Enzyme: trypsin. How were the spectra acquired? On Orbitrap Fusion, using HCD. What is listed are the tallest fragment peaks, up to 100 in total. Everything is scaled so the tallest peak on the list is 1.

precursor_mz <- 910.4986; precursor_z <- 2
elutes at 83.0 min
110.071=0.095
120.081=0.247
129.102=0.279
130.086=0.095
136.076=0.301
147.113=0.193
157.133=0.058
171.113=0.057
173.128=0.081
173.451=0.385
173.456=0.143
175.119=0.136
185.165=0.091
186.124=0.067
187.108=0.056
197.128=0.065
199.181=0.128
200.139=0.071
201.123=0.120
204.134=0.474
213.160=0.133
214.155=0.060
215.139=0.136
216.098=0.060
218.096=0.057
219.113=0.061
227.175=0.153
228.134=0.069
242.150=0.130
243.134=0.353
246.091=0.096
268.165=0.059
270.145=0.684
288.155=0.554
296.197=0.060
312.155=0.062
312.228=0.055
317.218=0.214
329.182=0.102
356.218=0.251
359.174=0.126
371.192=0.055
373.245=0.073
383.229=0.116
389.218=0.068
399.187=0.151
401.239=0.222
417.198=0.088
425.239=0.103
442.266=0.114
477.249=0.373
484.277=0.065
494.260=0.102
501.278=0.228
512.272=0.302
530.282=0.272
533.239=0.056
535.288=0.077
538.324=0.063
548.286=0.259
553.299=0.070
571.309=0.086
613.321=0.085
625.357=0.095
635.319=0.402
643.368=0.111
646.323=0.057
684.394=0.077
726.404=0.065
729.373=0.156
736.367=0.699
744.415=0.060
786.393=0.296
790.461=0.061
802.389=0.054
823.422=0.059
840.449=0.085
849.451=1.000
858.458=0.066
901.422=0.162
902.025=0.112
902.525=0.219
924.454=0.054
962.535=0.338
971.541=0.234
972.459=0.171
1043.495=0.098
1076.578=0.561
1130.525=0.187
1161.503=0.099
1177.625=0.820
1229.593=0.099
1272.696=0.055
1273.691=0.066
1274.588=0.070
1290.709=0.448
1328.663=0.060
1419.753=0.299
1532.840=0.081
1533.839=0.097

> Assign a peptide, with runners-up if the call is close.
SSILELTNIITSAC(cam)IGK
Est. probability: 0.99
Other possibilities: nothing close

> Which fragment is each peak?
147.113 [y1 +K], 204.134 [y2 +G], 317.218 [y3 +I], 477.249 [y4 +C(cam)], 548.286 [y5 +A], 635.319 [y6 +S], 736.367 [y7 +T], 849.451 [y8 +I], 962.535 [y9 +I], 1076.578 [y10 +N], 1177.625 [y11 +T], 1290.709 [y12 +L], 1419.753 [y13 +E], 1532.840 [y14 +L], 288.155 [b3 +SSI], 401.239 [b4 +L], 530.282 [b5 +E], 643.368 [b6 +L], 744.415 [b7 +T], 858.458 [b8 +N], 971.541 [b9 +I], 1272.696 [b12 +ITS], 129.102 [y1-H2O], 130.086 [y1-NH3], 186.124 [y2-H2O], 187.108 [y2-NH3], 1273.691 [y12-NH3], 270.145 [b3-H2O], 383.229 [b4-H2O], 512.272 [b5-H2O], 625.357 [b6-H2O], 726.404 [b7-H2O], 840.449 [b8-H2O], 373.245 [a4], 171.113 [internal IG], 173.128 [internal SI-CO], 197.128 [internal LT-H2O], 199.181 [internal IL-CO], 200.139 [internal NI-CO], 201.123 [internal SI], 215.139 [internal LT], 216.098 [internal TN], 227.175 [internal IL], 228.134 [internal NI], 243.134 [internal LE], 329.182 [internal LTN], 356.218 [internal ILE], 442.266 [internal LTNI], 1533.839 [y14 isotope]

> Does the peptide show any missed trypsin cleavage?
It has none.